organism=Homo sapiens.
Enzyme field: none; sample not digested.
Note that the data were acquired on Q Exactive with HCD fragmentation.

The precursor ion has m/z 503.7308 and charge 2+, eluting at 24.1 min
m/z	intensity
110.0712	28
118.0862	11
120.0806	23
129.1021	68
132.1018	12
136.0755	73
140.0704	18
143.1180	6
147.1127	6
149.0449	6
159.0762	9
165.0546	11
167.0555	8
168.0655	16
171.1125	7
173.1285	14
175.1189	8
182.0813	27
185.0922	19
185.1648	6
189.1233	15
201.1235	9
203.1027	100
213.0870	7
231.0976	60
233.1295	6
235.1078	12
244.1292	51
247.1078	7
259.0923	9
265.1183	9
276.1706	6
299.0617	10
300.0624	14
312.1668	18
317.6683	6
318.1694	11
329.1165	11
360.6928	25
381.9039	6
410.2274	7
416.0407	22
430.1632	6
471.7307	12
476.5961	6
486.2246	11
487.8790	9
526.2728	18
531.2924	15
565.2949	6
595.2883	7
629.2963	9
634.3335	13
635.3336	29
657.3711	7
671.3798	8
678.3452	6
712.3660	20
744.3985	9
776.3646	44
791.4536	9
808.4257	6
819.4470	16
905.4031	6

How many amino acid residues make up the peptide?
It has 8 residues.

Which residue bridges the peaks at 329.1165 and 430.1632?
That is a gap of 101.0467, so it matches threonine (T) (residue mass 101.0477).

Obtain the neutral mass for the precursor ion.
It is 1005.447 Da, since (m/z − 1.00728) × 2 gives that value.

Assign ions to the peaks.
y1 +Y 182.0813, y2 +M[Oxidation] 329.1165, y3 +T 430.1632, y5 +KA 629.2963, y6 +F 776.3646, y7 +E 905.4031, b2 +TE 231.0976, b6 678.3452, y2-CH4SO 265.1183, y5-CH4SO 565.2949, y6-CH4SO 712.3660, b2-H2O 213.0870, a2 203.1027, p-CH4SO^2+ 471.7307, imm(F) 120.0806, imm(Y) 136.0755

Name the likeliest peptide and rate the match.
TEFKATM[Oxidation]Y
ID confidence: very strong, 99%

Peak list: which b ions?
b2 and b6.

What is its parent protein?
Interferon-induced protein with tetratricopeptide repeats 3 (IFIT3, O14879), residues 47 to 54.